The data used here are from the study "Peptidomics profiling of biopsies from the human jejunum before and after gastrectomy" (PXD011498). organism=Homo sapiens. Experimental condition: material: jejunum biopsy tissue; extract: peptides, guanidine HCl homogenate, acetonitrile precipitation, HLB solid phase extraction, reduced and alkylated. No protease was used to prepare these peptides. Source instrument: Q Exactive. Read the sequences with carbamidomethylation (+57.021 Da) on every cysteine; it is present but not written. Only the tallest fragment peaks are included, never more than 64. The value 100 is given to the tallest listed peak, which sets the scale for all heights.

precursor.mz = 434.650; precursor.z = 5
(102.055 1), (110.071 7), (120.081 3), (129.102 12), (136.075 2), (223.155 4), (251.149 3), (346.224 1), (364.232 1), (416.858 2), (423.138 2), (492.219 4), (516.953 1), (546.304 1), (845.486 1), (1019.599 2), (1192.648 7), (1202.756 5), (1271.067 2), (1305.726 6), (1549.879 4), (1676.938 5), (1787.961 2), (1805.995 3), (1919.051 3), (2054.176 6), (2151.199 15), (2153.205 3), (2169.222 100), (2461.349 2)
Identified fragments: 492.219 -> y4+, 546.304 -> y9++, 1192.648 -> y10+, 1305.726 -> y11+, 516.953 -> y13+++, 1676.938 -> y14+, 1805.995 -> y15+, 1919.051 -> y16+, 251.149 -> b2+, 364.232 -> b3+, 1549.879 -> b13+, 1787.961 -> y15-H2O+, 346.224 -> b3-H2O+, 223.155 -> a2+, 102.055 -> imm(E), 110.071 -> imm(H)
Peptide: HIIEKDKITTRTLKARMD (prob. 0.99)
Elemental formula: C93H165N29O28S
Bond coverage: 9 of 17
Observed mass: 2168.214 Da